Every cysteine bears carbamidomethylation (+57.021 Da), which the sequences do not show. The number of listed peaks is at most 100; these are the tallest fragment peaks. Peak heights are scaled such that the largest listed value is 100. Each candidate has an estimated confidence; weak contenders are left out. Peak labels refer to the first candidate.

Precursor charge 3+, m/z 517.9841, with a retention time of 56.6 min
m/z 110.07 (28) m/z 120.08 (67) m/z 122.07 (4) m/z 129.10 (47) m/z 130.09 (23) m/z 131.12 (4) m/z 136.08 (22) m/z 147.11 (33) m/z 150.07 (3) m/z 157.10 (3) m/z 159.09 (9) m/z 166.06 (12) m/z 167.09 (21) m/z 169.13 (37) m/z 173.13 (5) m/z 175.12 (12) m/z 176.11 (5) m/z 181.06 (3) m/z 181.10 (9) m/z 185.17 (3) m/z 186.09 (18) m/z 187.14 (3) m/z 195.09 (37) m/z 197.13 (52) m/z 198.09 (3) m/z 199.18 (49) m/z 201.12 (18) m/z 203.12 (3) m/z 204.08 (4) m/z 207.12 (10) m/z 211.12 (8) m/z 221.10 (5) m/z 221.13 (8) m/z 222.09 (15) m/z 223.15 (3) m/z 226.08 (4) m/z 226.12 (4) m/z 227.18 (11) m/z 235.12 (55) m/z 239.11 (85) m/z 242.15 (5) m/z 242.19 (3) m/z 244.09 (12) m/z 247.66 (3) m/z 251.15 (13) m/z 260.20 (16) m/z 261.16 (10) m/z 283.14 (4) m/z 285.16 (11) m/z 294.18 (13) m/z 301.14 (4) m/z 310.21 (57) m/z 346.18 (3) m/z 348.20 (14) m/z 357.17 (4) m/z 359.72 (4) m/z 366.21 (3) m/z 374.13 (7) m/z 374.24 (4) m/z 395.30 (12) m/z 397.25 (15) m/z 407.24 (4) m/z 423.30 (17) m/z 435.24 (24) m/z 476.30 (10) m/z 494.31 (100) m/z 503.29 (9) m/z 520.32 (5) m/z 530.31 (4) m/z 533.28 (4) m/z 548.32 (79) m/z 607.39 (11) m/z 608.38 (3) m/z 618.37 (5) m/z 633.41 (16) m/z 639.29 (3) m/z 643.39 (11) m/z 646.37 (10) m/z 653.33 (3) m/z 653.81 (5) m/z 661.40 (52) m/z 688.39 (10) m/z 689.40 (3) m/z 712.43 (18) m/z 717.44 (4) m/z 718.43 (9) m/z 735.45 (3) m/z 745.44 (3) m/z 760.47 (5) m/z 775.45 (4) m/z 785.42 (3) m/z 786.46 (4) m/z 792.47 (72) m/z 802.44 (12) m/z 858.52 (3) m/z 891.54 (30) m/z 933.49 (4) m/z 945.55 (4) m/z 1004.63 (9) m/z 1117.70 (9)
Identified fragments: 110.07: imm. H, 129.10: y1-H2O, 130.09: y1-NH3, 147.11: y1, 157.10: VG internal, 169.13: PV-CO internal, 186.09: GQ internal, 197.13: PV internal, 199.18: LI-CO internal, 207.12: HP-CO internal, 211.12: a2, 221.10: b2-H2O, 223.15: HL-CO internal, 227.18: LI internal, 235.12: HP internal, 239.11: b2, 242.15: QL internal, 242.19: y2-H2O, 247.66: y4++, 251.15: HL internal, 260.20: y2, 285.16: VGQ internal, 310.21: PVL internal, 348.20: LPH internal, 359.72: y6-NH3++, 397.25: y3, 407.24: a4, 423.30: PVLI internal, 435.24: b4, 476.30: y4-H2O, 494.31: y4, 520.32: a5, 530.31: b5-H2O, 548.32: b5, 607.39: y5, 633.41: a6, 643.39: b6-H2O, 661.40: b6, 718.43: y6-NH3, 735.45: y6, 760.47: b7, 775.45: y7-NH3, 792.47: y7, 891.54: y8, 945.55: b9, 1004.63: y9, 1117.70: y10
Ranked matches:
- THPVLIVGQLPHLK | almost certain, 99%
PTMs: none | Molecular formula: C73H122N20O17 | Calculated monoisotopic mass: 1550.9297 Da | Precursor mass error: +0.5 ppm | Source protein: Cytosol aminopeptidase domain-containing protein (DPMN_170265, A0A9D4DXI0) | Location: 18-31 | Precursor neutral mass: 1550.930 Da | Order not fixed by the main ion series: T1-H2, P3-V4

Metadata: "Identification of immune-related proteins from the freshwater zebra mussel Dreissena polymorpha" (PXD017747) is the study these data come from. The biological material was derived from Dreissena polymorpha. Digestion enzyme: trypsin. Recorded on Q Exactive HF.